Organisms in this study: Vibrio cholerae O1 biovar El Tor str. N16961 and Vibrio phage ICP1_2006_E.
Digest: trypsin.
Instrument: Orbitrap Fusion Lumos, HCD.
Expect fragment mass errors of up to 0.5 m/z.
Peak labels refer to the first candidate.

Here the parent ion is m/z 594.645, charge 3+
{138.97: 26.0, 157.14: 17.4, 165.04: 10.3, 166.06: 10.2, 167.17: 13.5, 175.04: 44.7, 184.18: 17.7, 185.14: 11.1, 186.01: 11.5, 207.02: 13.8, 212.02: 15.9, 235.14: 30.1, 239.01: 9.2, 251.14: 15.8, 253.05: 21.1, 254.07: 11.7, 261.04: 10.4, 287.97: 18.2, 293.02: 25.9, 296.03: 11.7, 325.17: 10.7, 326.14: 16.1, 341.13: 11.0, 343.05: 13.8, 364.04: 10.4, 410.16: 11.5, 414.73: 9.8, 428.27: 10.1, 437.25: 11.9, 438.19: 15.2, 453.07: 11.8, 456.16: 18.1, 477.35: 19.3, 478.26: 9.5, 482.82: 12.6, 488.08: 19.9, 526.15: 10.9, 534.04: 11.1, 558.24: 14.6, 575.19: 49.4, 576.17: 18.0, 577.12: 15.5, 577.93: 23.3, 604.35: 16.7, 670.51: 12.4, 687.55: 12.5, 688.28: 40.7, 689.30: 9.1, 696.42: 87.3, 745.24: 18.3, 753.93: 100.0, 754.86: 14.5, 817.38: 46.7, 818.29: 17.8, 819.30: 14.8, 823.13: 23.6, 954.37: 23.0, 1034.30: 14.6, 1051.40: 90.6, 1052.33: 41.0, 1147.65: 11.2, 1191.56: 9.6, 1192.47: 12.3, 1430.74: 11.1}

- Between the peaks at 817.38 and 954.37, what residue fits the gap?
  Gap: 136.99 | Match: histidine (H) | Residue mass: 137.06

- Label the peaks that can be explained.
  y1 (175.04), y4 (488.08), y6 (688.28), y7 (817.38), y8 (954.37), y9 (1051.40), y9²⁺ (526.15), y12²⁺ (696.42), y13²⁺ (753.93), b2²⁺ (138.97), b7²⁺ (414.73), y3-NH3 (343.05), b5²⁺ or y5²⁺ (287.97), b5-NH3 or y5-NH3 (558.24), y5 or b5 (575.19), y10²⁺ or b10²⁺ (604.35), y6 isotope (689.30), y7 isotope (818.29), y9 isotope (1052.33)

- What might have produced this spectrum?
  M(+15.99)KDALRPHELSQGQR (99%)

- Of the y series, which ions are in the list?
  y1, y4, y6, y7, y8, y9, y12 and y13.

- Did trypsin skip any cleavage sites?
  1 in total, after K2.

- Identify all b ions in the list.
  b2 and b7.

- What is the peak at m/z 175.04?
  Assignment for m/z 175.04: y1, i.e. the last residue (R), charge 1+.